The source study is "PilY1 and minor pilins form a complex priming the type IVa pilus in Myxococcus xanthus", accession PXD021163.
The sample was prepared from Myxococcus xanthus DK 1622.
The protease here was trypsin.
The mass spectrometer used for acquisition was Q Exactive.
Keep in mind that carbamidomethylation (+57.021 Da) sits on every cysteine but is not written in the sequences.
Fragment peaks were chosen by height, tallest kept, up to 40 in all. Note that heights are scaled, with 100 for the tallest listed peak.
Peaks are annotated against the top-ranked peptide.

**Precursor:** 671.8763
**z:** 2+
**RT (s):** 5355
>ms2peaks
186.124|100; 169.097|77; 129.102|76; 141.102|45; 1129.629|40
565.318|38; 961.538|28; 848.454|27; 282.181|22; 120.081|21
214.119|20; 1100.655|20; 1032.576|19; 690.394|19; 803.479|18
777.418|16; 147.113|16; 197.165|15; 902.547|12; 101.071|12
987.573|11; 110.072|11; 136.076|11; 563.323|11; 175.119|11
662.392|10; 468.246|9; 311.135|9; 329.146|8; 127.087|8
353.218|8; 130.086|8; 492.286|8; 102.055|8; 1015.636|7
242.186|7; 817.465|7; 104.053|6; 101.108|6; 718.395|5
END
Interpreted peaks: 147.113 (y1), 492.286 (y4), 563.323 (y5), 662.392 (y6), 777.418 (y7), 848.454 (y8), 961.538 (y9), 1032.576 (y10), 1129.629 (y11), 565.318 (y11²⁺), 214.119 (b2), 129.102 (y1-H2O), 130.086 (y1-NH3), 242.186 (y2-H2O), 186.124 (a2), 141.102 (int. PA-CO), 169.097 (int. PA), 282.181 (int. PAL), 353.218 (int. PALA), 468.246 (int. PALAD), 101.108 (imm K), 104.053 (imm M)
Proposed peptides: {"NVPALADVATMLK": "99%"}
PTMs: none
Chemical formula: C59H103N15O18S
Error: +4.0 ppm
Matched intensity: 73%
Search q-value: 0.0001
Protein: UDP-N-acetylglucosamine 1-carboxyvinyltransferase (murA, Q1D2Q7)
Protein positions: 43-55
Observed mass: 1341.738 Da
Residues the ladder does not order: N1-V2, T10-L12